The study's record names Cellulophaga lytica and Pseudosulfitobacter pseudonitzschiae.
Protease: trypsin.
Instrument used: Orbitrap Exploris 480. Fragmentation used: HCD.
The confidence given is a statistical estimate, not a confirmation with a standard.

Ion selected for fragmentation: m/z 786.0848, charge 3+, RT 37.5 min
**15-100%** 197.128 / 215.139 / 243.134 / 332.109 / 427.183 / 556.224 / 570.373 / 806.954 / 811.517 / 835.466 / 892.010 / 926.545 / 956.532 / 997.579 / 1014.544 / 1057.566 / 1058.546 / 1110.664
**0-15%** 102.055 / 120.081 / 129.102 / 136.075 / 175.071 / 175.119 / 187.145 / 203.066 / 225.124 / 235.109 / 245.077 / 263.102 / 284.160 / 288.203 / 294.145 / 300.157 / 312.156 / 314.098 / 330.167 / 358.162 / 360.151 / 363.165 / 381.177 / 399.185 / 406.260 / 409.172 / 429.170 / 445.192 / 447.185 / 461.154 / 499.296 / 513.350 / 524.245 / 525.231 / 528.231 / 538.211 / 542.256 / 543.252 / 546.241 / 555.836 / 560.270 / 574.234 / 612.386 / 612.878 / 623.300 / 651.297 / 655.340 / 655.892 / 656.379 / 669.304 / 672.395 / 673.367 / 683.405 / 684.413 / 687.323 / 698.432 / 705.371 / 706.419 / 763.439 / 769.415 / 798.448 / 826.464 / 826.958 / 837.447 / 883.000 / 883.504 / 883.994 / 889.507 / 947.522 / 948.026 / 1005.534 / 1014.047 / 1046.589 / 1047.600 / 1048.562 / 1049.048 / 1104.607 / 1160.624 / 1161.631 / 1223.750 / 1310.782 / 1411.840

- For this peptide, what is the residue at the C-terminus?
  That is arginine (R).

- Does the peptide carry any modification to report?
  None to report.

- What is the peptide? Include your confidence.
  * ELSDELGSNTSILADLQGPKLR - 99%

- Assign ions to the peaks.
  y16^2+	835.47
a2	215.14
y10	1110.66
y17^2+	892.01
y20^2+	1057.57
y9	997.58
internal-SDE	332.11
y8	926.55
y5	570.37
b4-H2O	427.18
y15^2+	806.95
y7	811.52
b2	243.13
y19^2+ 13C	1014.54
b5-H2O	556.22
y18^2+	956.53
internal-DE	245.08
y16-NH3^2+	826.96
internal-SD	203.07
y11	1223.75
y6	698.43
b2-H2O	225.12
y12	1310.78
y19^2+	1014.05
y14^2+	763.44
b3-H2O	312.16
b4	445.19
y16-H2O^2+	826.46
b5	574.23
y13^2+	706.42
y20-NH3^2+	1049.05
y1	175.12
y12^2+	655.89
y17-NH3^2+	883.50
y10^2+	555.84
y18-NH3^2+	948.03
y4	513.35
y20-H2O^2+	1048.56
a1	102.06
y13	1411.84
internal-SDE-H2O	314.10
y18-H2O^2+	947.52
y9^2+	499.30
y19-NH3^2+	1005.53
b3	330.17
b6-H2O	669.30
y17-H2O^2+	883.00
internal-GSNT	360.15
y7^2+	406.26
y15-NH3^2+	798.45
y2	288.20
a5	546.24
internal-ELG	300.16
internal-DEL	358.16
internal-SD-CO	175.07
y20^3+	705.37
b6	687.32